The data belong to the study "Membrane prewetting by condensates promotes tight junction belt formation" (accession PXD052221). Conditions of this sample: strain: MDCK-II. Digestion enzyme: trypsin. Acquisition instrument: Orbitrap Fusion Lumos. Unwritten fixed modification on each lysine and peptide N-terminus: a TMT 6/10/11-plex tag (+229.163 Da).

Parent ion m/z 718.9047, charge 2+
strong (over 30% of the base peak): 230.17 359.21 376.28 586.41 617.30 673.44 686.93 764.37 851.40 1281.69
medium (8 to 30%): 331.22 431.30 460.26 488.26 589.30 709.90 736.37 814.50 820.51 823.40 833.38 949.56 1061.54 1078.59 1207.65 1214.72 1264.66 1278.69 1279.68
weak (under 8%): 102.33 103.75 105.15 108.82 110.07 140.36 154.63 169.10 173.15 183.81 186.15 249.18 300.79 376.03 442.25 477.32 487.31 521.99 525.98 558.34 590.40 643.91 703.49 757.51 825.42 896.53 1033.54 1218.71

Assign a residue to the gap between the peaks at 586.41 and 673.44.
The interval measures 87.03 and matches serine (S), residue mass 87.03.

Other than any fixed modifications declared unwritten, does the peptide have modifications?
None to report.

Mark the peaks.
376.28 y1+ +K, 586.41 y3+ +PL, 673.44 y4+ +S, 820.51 y5+ +F, 949.56 y6+ +E, 1078.59 y7+ +E, 359.21 b1+ +E, 488.26 b2+ +E, 617.30 b3+ +E, 764.37 b4+ +F, 851.40 b5+ +S, 1061.54 b7+ +PL, 833.38 b5-H2O+, 331.22 a1+, 460.26 a2+, 589.30 a3+, 736.37 a4+, 823.40 a5+, 1033.54 a7+, 709.90 p-H2O++, 230.17 cleaved tag

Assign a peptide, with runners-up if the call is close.
EEEFSPLK (confidence 0.99)

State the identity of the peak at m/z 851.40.
The identity of the m/z 851.40 peak is b5+: the first 5 residues (EEEFS), charge 1+.

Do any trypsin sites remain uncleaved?
No, none.

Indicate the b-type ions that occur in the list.
b1, b2, b3, b4, b5 and b7.

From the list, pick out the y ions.
y1, y3, y4, y5, y6 and y7.